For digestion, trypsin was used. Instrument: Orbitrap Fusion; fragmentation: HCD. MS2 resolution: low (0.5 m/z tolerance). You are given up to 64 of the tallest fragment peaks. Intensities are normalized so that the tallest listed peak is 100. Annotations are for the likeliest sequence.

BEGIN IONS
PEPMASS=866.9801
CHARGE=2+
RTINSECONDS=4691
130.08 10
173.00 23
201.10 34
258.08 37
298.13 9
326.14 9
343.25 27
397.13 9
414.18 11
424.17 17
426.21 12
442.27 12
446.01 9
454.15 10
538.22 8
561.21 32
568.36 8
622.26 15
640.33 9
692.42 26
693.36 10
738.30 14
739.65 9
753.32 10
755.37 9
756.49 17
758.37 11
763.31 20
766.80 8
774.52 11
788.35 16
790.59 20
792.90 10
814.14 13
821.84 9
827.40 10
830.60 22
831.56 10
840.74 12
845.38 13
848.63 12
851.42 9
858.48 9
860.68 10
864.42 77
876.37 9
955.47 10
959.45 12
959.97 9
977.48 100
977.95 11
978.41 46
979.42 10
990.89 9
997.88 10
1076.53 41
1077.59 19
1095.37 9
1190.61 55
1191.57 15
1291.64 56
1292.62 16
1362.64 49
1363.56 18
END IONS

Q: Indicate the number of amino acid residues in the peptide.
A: The peptide has 17 residues.

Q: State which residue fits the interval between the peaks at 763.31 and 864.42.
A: Subtraction gives 101.11, which matches the residue mass of threonine (T) (101.05).

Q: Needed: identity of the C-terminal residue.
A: Residue: arginine (R).

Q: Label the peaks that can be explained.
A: 561.21: y5; 692.42: y6 +M; 763.31: y7 +A; 864.42: y8 +T; 977.48: y9 +L; 1076.53: y10 +V; 1190.61: y11 +N; 1291.64: y12 +T; 1362.64: y13 +A; 766.80: y15^2+ +GL; 201.10: b2 +TV; 258.08: b3 +G; 442.27: b5 +LA; 756.49: b8 +TNV; 959.45: y9-18; 424.17: b5-18; 640.33: b7-17; 851.42: b9-18; 173.00: a2; 343.25: a4; 414.18: a5; 738.30: b8-18 or y14^2+; 693.36: y6 isotope; 1077.59: y10 isotope; 1191.57: y11 isotope; 1292.62: y12 isotope; 1363.56: y13 isotope

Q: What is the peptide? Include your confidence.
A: TVGLATNVLTAMGMVVR
Posterior probability: 99%

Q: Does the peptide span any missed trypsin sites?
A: No site was missed.